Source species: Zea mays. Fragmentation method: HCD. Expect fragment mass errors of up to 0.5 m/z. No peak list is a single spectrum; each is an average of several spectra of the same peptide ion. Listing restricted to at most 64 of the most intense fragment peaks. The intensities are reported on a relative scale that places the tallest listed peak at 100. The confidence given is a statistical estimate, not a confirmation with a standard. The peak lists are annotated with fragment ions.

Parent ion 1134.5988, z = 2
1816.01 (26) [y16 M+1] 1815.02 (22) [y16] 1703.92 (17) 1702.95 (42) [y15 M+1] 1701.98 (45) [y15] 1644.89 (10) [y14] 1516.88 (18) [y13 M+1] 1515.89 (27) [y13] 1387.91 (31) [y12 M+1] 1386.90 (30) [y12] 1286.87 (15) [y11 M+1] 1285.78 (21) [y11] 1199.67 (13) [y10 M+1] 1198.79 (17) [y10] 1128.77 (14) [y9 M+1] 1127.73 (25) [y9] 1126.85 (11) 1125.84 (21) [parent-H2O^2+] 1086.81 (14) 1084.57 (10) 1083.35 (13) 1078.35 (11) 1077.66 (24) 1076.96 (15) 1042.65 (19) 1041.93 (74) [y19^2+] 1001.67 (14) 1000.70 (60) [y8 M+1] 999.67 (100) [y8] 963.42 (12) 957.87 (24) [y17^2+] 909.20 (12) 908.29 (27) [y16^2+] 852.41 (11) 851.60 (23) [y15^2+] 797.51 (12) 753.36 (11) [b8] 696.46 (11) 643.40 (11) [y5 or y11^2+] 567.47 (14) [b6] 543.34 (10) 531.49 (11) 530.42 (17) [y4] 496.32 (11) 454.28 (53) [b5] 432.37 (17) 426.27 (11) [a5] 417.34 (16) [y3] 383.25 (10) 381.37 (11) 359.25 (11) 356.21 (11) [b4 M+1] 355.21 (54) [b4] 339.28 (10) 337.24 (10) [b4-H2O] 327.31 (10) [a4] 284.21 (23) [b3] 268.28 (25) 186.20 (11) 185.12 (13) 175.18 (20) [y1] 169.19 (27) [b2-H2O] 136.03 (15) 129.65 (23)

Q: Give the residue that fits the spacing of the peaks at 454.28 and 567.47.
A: The step is 113.19; leucine or isoleucine (L/I) has residue mass 113.08 and matches it.

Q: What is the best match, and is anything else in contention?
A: DAPAVLGEETSAKPQMLIIER, 0.99